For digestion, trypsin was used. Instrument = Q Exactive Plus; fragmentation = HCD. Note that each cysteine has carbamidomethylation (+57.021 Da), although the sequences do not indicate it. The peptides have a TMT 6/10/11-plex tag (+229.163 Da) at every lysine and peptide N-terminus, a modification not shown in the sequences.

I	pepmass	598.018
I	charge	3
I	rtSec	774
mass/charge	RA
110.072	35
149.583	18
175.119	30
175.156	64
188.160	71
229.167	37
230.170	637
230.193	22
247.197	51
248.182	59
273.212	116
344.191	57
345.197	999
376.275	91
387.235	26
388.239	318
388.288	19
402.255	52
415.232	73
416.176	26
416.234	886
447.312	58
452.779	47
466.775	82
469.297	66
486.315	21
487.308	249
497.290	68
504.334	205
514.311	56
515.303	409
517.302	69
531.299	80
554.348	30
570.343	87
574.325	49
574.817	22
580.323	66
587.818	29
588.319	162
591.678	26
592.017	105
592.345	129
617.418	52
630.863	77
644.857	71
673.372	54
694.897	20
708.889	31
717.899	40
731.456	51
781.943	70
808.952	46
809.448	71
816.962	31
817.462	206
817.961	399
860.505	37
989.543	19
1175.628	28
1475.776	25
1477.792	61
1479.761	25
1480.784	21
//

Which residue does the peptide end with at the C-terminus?
The residue is lysine (K).

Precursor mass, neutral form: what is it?
Take the m/z, subtract 1.00728, multiply what remains by 3, and you get 1791.032 Da.

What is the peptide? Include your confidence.
SKEEENLGAK, 99%

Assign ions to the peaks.
230.170 = cleaved tag | 376.275 = y1 | 402.255 = b3 2+ | 447.312 = y2 | 466.775 = b4 2+ | 487.308 = y3-NH3 | 504.334 = y3 | 531.299 = b5 2+ | 588.319 = b6 2+ | 592.017 = prec-H2O 3+ | 592.345 = prec-NH3 3+ | 617.418 = y4 | 644.857 = b7 2+ | 673.372 = b8 2+ | 708.889 = b9 2+ | 731.456 = y5 | 860.505 = y6 | 989.543 = y7 | 1175.628 = b6